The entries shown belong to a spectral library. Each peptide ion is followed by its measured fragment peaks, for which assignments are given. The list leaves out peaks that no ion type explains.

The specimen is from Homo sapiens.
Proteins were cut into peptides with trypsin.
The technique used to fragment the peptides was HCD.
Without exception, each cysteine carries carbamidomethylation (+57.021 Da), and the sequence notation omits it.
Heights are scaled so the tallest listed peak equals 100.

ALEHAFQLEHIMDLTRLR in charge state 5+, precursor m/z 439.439
[1000.562, 6](y8-NH3)  [904.503, 7](y7)  [887.478, 16](y7-NH3)  [872.474, 10](y14++ iso1)  [871.974, 8](y14++)  [836.453, 8](y13++)
[773.462, 4](y6)  [762.919, 11](y12++)  [756.435, 11](y6-NH3)  [754.408, 15](y12-NH3++)  [698.890, 31](y11++)  [658.435, 12](y5)
[642.345, 24](y10++)  [641.414, 8](y5-NH3)  [633.344, 9](y10-H2O++)  [627.335, 8](y15+++)  [581.651, 5](y14+++)  [577.827, 54](y9++)
[569.314, 7](y9-NH3++)  [558.303, 6](y13+++ iso1)  [557.971, 5](y13+++)  [528.327, 10](y4-NH3)  [509.298, 46](y8++)  [484.230, 11](HAFQ internal)
[466.261, 5](y11+++)  [452.756, 37](y7++)  [451.232, 7](b4)  [427.280, 5](y3-NH3)  [387.235, 6](y6++)  [385.554, 19](y9+++)
[380.193, 20](LEH internal)  [362.182, 7](LEH-H2O internal)  [347.171, 7](AFQ internal)  [338.145, 12](EHA internal)  [329.721, 58](y5++)  [320.135, 12](EHA-H2O internal)
[288.202, 6](y2)  [276.134, 10](FQ internal)  [267.109, 37](EH internal)  [251.150, 13](HI internal)  [249.098, 46](EH-H2O internal)  [243.135, 6](LE internal)
[239.114, 7](EH-CO internal)  [223.155, 18](HI-CO internal)  [219.112, 7](AF internal)  [215.139, 16](LT internal)  [209.103, 19](HA internal)  [197.129, 6](LT-H2O internal)
[191.118, 23](AF-CO internal)  [185.128, 12](b2)  [181.108, 9](HA-CO internal)  [175.119, 25](y1)  [157.133, 54](a2)  [120.081, 59](imm(F))
[110.072, 100](imm(H))  [104.053, 4](imm(M))  [102.055, 14](imm(E))  [101.071, 11](imm(Q))
Est. probability: 99%

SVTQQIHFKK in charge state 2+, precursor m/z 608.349
[1029.591, 32](y8)  [800.484, 7](y6)  [794.416, 7](b7)  [783.455, 19](y6-NH3)  [672.425, 14](y5)  [559.338, 25](y4)
[471.261, 3](TQQI internal)  [422.279, 24](y3)  [413.233, 11](HFK internal)  [398.218, 7](IHF internal)  [379.210, 3](QIH internal)  [358.175, 13](TQQ internal)
[288.158, 4](b3)  [285.136, 32](HF internal)  [276.173, 18](FK internal)  [275.210, 17](y2)  [257.198, 4](y2-H2O)  [257.143, 3](HF-CO internal)
[251.152, 5](IH internal)  [230.115, 23](TQ internal)  [212.104, 3](TQ-H2O internal)  [187.109, 24](b2)  [159.114, 100](a2)  [147.114, 21](y1)
[130.087, 17](y1-NH3)  [129.103, 38](y1-H2O)  [110.072, 7](imm(H))
Est. probability: 99%

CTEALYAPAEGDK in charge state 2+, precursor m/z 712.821
[1034.517, 46](y10)  [963.478, 39](y9)  [850.396, 97](y8)  [704.307, 5](parent-NH3++)  [687.333, 64](y7)  [616.296, 100](y6)
[598.285, 4](y6-H2O)  [575.255, 4](b5)  [557.237, 3](b5-H2O)  [547.254, 9](a5)  [470.189, 16](PAEGD internal)  [462.167, 43](b4)
[448.205, 16](y4)  [444.155, 12](b4-H2O)  [430.194, 3](y4-H2O)  [391.130, 34](b3)  [373.118, 26](b3-H2O)  [348.192, 4](ALY internal)
[319.161, 22](y3)  [302.135, 9](y3-NH3)  [298.140, 5](PAE internal)  [277.156, 4](LY internal)  [262.086, 42](b2)  [249.159, 12](LY-CO internal)
[244.076, 25](b2-H2O)  [234.091, 30](a2)  [231.097, 5](TE internal)  [201.088, 4](EA internal)  [147.114, 18](y1)  [136.076, 21](imm(Y))
[133.043, 21](a1)  [130.087, 5](y1-NH3)  [129.103, 24](y1-H2O)  [102.056, 4](imm(E))
Est. probability: 90%